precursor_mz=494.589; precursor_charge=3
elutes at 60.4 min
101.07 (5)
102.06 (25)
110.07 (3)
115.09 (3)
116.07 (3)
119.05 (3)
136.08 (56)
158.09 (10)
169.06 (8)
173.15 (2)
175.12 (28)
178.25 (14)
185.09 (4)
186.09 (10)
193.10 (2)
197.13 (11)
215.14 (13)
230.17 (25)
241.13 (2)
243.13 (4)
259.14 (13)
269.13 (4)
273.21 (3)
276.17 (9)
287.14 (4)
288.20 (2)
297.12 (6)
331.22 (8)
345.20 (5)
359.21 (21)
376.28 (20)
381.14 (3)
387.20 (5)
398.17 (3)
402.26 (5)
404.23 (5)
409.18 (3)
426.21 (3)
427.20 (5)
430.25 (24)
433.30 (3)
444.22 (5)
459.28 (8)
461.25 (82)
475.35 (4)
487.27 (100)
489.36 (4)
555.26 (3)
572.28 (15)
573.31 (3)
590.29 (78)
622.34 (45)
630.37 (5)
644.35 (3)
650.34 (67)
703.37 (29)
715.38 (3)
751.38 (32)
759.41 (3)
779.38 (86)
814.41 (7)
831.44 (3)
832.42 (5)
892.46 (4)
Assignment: [TMT6plex]-EAGYEIEGQTR (99%)
Elemental formula: C60[13C]4H101N16[15N]O23
Calculated mass: 1480.7361 Da
Explained intensity: 85%
Bonds covered: 10 of 10
Species: Desulfitobacterium hafniense
Precursor neutral mass: 1480.745 Da
Stretches of unproven order: none
Fragment ions:
- 175.12: y1
- 276.17: y2
- 404.23: y3
- 461.25: y4
- 590.29: y5
- 703.37: y6
- 832.42: y7
- 359.21: b1
- 430.25: b2
- 487.27: b3
- 650.34: b4
- 779.38: b5
- 892.46: b6
- 158.09: y1-NH3
- 259.14: y2-NH3
- 387.20: y3-NH3
- 444.22: y4-NH3
- 572.28: y5-H2O
- 287.14: y5-NH3^2
- 814.41: y7-H2O
- 331.22: a1
- 402.26: a2
- 459.28: a3
- 622.34: a4
- 751.38: a5
- 186.09: GQ internal
- 215.14: EI-CO internal
- 243.13: EI internal
- 101.07: immonium Q
- 102.06: immonium E
- 136.08: immonium Y
- 230.17: cleaved tag

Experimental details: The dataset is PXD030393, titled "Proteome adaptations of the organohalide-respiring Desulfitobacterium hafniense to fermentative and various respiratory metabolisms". The sample was taken from Desulfitobacterium hafniense DCB-2. Desulfitobacterium hafniense strain DCB-2 was grown in six conditions (pyruvate fermentation and five respiratory combinations of electron donors: pyruvate, lactate, H2; and acceptors: fumarate, the organohalide 3-chloro-4-hydroxyphenylacetate) to identify proteins linked to each energy metabolism. Triplicate cultures (18 samples) were split over two TMT10plex sets with a pooled bridge channel, each set fractionated into 12 OFF-Gel fractions. Sample details: strain: DCB-2; material: cells; extract: OFF-Gel peptide fraction; fraction: 01. Digested with trypsin. Acquisition: HCD on Orbitrap Fusion Lumos.